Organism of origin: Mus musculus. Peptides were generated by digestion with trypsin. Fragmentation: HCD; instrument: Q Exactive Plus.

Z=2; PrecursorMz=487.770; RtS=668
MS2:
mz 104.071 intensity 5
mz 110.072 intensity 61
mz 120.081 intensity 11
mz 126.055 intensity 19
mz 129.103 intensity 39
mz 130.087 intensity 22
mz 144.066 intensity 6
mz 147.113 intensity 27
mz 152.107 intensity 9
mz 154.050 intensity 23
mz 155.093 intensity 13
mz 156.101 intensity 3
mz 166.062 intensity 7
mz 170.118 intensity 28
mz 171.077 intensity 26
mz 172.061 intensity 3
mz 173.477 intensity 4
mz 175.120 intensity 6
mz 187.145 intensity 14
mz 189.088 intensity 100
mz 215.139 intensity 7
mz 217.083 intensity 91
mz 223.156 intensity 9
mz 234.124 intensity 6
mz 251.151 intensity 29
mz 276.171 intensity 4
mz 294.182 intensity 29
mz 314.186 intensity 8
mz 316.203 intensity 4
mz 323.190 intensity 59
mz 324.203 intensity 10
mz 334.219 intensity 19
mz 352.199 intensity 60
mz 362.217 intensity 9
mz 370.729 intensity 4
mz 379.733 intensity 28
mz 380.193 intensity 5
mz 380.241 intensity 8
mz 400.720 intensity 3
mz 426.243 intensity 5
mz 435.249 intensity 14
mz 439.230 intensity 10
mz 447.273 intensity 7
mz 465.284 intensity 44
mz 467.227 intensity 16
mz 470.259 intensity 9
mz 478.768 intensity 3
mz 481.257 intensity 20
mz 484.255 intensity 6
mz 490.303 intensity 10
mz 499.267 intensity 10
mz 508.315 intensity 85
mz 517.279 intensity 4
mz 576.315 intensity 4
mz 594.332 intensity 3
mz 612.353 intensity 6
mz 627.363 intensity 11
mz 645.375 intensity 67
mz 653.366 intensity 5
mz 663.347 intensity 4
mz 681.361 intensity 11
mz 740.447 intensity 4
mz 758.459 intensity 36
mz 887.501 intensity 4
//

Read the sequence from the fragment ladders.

The neutral mass calculated from the precursor m/z 487.770 and charge 2+ is 973.525 Da.

The y series goes from the C-terminus, and its starting value is water plus a proton (19.018):
y1 147.113: +128.095 = K
y2 294.182: +147.069 = F
y(n) 508.315: +214.133 = a gap, perhaps L/I + T
y(n) 645.375: +137.060 = H
y(n) 758.459: +113.084 = L/I
y(n) 887.501: +129.042 = E
Subtract the last y ion from the whole peptide (MH+): 87.03 = S

b series from the N-terminal end, starting value H+ (1.007):
b2 217.083: +216.076 = a gap, perhaps D + T, or E + S
b4 467.227: +250.144 = a gap, perhaps H + L/I
b(n) 681.361: +214.134 = a gap, perhaps L/I + T
MH+ minus water minus the last b ion: 275.16 = a gap, perhaps F + K

Reading, N- to C-terminus: SELH[214.134]FK (unresolved stretches are given as masses). Leu and Ile weigh the same, so both are written L.

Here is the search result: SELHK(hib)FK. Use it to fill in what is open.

K(hib) weighs 214.132, for the gap of 214.134.
Peptide mass: 973.523 Da (calculated).

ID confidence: fairly high
Annotated peaks:
- a2, 189.09
- b2, 217.08
- y3, 508.32
- y4, 645.38
- immonium H, 110.07
- int HK(hib), 352.20
- y4 2+, 323.19
- int LHK(hib), 465.28
- y1-H2O, 129.10
- y5, 758.46
- int LH, 251.15
- y2, 294.18
- y5 2+, 379.73
- y1, 147.11
- y1-NH3, 130.09
- b4, 467.23
- y6-H2O 2+, 435.25
- y4-H2O, 627.36
- immonium F, 120.08
- b5, 681.36
- int HK(hib)F, 499.27
- a4, 439.23
- int HK(hib)-CO, 324.20
- y3-H2O, 490.30
- int LH-CO, 223.16
- int LHK(hib)F, 612.35
- int ELH, 380.19
- a5, 653.37
- y2-H2O, 276.17
- b5-H2O, 663.35
- y6, 887.50
- parent-H2O 2+, 478.77